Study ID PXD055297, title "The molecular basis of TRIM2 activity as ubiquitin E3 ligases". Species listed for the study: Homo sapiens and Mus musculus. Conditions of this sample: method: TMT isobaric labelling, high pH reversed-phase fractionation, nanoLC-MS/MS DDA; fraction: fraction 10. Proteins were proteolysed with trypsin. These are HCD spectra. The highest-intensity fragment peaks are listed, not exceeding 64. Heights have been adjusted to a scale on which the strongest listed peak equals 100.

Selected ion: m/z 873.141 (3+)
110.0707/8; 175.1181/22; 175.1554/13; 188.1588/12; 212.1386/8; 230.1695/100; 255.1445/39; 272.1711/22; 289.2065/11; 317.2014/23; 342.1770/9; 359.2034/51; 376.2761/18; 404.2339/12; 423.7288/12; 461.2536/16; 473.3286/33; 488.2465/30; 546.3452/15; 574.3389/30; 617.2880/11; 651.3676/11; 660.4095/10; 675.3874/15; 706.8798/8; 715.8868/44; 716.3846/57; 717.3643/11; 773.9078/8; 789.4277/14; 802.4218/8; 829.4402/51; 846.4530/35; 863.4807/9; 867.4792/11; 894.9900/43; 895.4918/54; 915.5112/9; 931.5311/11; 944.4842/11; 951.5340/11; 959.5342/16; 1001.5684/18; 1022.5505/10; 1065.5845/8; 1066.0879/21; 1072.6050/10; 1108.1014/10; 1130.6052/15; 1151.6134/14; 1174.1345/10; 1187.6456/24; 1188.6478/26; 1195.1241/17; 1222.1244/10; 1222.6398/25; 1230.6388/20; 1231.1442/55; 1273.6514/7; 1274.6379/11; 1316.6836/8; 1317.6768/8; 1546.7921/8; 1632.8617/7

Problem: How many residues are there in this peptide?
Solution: 20 residues in total.

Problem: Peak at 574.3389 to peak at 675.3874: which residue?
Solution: Observed 101.0485, residue mass 101.0477, matched to threonine (T).

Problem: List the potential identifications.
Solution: [TMT6plex]-SSGLTNGILDEK[TMT6plex]DIVEESPR, 0.99

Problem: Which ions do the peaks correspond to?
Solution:
175.1181 y1
230.1695 whole tag
255.1445 y2-NH3
272.1711 y2
289.2065 a1
317.2014 b1
342.1770 y3-NH3
359.2034 y3
404.2339 b2
461.2536 b3
488.2465 y4
546.3452 a4
574.3389 b4
617.2880 y5
651.3676 y9(2+)
675.3874 b5
706.8798 y10-H2O(2+)
715.8868 y10(2+)
716.3846 y10(2+)+i
717.3643 internal-DEK[TMT6plex]D
789.4277 b6
829.4402 y7
846.4530 b7
894.9900 b13(2+)
895.4918 b13(2+)+i
951.5340 b14(2+)
959.5342 b8
1022.5505 y16(2+)
1065.5845 b16(2+)
1066.0879 b16(2+)+i
1187.6456 b10
1188.6478 b10+i
1316.6836 b11
1317.6768 b11+i

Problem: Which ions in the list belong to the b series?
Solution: b1, b2, b3, b4, b5, b6, b7, b8, b10, b11, b13, b14 and b16.

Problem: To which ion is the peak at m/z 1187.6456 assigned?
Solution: The signal at m/z 1187.6456 is annotated b10: the first 10 residues (SSGLTNGILD), charge 1+.

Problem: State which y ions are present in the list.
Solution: y1, y2, y3, y4, y5, y7, y9, y10 and y16.